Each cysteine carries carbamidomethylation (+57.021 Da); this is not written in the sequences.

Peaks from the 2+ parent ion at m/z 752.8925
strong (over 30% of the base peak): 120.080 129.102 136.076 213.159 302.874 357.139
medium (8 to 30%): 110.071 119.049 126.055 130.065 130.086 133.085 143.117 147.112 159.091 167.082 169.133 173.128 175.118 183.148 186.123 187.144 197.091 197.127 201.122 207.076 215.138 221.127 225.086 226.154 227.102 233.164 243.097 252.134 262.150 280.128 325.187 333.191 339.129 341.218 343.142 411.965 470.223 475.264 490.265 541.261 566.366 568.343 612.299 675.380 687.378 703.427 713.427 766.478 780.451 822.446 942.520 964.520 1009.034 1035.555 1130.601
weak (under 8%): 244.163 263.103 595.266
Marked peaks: 120.08: immonium F, 225.09: b2-H2O+, 243.10: b2+, 263.10: y2-NH3+, 280.13: y2+, 325.19: int(PIN), 333.19: int(FGK), 339.13: b3-H2O+, 357.14: b3+, 470.22: b4+, 490.27: y4+, 541.26: b5+, 595.27: b6-NH3+, 612.30: b6+, 675.38: y6+, 822.45: y7+, 964.52: y9+, 1035.56: y10+
Peptide: (ac)-EANLAAAFGKPINF
Posterior probability: 0.90
Elemental formula: C70H105N17O20 | Precursor mass error: -1.2 ppm | Intensity explained: 36% | Bond coverage: 9 of 13 | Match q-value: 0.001 | Protein: Dihydrolipoyl dehydrogenase, mitochondrial (Dld, O08749) | Location: 496-509 | Protein's organism: Mus musculus | Neutral mass: 1503.770 Da

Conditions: Sample source (organism): Mus musculus. Recorded for this sample: genotype: wild type; treatment: IgG control pull-down. The protein sample was treated with trypsin for digestion. The mass spectrometer used was Q Exactive, with HCD as the fragmentation method.